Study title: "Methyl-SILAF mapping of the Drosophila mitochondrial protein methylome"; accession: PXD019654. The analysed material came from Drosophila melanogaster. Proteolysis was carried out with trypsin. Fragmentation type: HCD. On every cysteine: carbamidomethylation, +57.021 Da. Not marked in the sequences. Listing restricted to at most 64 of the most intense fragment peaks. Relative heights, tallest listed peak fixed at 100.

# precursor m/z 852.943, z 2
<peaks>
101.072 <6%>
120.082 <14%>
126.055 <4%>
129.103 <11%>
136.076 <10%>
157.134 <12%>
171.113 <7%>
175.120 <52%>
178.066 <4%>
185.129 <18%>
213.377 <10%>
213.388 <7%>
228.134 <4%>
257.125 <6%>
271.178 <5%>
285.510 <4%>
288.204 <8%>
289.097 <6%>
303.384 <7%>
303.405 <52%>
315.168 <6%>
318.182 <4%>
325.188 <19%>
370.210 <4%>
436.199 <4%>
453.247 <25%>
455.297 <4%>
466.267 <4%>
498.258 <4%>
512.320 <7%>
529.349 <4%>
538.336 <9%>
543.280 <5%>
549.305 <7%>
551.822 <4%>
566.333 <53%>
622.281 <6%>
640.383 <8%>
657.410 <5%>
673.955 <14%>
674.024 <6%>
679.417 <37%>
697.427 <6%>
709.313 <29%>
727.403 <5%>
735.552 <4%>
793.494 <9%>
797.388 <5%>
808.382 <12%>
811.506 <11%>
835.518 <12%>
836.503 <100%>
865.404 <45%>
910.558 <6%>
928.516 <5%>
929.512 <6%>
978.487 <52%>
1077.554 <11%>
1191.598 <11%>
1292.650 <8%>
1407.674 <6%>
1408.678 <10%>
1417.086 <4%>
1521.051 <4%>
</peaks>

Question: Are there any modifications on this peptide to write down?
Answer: Nope.

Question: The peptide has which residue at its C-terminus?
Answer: Arginine, written R.

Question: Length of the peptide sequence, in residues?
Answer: Length: 15 residues.

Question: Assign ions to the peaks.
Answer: 157.134 a2, 175.120 y1, 185.129 b2, 315.168 TNV internal, 436.199 y3, 622.281 y4, 709.313 y5, 727.403 b7, 808.382 y6, 865.404 y7, 978.487 y8, 1077.554 y9, 1191.598 y10, 1292.650 y11, 1407.674 y12, 1408.678 y12 isotope

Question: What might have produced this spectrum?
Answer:
- AILDTNVLGVSWCTR | very strong, 99%

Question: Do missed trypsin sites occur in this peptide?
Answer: It has none.

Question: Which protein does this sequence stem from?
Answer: RH17287p (Dmel\CG9360, Q9VYU9), residues 112 to 126.

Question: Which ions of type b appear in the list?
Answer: b2 and b7.

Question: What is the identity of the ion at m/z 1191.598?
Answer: m/z 1191.598: y10, the last 10 residues (NVLGVSWCTR), charge 1+.